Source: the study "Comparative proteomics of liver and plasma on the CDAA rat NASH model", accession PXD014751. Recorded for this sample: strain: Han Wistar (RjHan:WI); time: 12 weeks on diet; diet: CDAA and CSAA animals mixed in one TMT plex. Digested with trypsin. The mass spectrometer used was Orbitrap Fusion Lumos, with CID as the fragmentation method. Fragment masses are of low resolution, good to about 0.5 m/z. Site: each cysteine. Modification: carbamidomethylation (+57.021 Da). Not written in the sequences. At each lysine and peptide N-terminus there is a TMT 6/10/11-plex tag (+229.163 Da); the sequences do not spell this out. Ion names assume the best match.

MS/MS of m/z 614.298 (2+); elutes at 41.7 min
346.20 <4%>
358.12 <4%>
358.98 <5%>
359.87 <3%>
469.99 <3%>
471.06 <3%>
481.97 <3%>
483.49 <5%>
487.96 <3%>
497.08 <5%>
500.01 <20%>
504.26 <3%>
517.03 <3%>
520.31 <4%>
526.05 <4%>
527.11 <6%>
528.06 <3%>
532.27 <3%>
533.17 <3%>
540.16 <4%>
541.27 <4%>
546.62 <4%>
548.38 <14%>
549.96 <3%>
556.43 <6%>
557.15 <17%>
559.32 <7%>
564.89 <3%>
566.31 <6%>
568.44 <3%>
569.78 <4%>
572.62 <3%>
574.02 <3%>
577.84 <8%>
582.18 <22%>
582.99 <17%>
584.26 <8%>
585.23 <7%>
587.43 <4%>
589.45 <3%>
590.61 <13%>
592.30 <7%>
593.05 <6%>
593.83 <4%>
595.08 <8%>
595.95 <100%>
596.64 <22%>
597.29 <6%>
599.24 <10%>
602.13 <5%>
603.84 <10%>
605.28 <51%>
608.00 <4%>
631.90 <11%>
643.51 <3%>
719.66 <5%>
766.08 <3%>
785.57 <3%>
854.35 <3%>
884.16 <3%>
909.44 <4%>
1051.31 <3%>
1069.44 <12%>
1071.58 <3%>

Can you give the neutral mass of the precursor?
1226.581 Da. Working: subtract the proton mass 1.00728 from the m/z, then multiply by 2.

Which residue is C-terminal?
It is arginine (R).

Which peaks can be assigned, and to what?
y6 (595.95); prec-18(2+) (605.28); b6 (631.90); b5-18 (527.11); a5 (517.03); y4 (481.97); b4-18 (469.99); b4 (487.96)

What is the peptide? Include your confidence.
1. GSGGGSGGYGSR, probability 95%

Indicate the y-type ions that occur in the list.
y4 and y6.

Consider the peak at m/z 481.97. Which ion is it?
The peak at m/z 481.97 comes from y4, that is, the last 4 residues (YGSR), charge 1+.